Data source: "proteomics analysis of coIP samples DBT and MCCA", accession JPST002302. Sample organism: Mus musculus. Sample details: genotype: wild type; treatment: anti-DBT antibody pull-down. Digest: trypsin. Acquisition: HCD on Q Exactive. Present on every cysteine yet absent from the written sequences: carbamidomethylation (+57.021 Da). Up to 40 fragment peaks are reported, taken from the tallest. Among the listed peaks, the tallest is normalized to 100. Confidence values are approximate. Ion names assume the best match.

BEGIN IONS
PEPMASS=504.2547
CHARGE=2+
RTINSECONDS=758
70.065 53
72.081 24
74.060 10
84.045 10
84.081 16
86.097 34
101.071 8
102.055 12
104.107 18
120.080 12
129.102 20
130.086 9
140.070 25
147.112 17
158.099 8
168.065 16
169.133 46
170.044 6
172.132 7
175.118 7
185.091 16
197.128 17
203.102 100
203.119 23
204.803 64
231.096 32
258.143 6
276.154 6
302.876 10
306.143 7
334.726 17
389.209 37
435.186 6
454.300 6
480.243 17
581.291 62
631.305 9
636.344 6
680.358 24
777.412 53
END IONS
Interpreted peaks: immonium P = 70.07, immonium V = 72.08, a1+ = 74.06, immonium E-H2O = 84.05, immonium K-NH3 = 84.08, immonium E = 102.06, immonium F = 120.08, y1-H2O+ = 129.10, y1-NH3+ = 130.09, y1+ = 147.11, int(PV-CO) = 169.13, int(PV) = 197.13, a2+ = 203.10, b2+ = 231.10, y2-H2O+ = 258.14, y2+ = 276.15, int(TGF) = 306.14, y7++ = 389.21, int(TGFQ[Deamidated]) = 435.19, y4+ = 480.24, y5+ = 581.29, int(PVTGFQ[Deamidated]) = 631.31, y6+ = 680.36, y7+ = 777.41
Candidate sequences:
* TEPVTGFQ[Deamidated]K [secure]
Formula: C45H70N10O16; Theoretical neutral mass: 1006.4971 Da; Precursor error: -2.3 ppm; Intensity explained: 69%; Order not shown by the fragments: T1-E2, G6-F7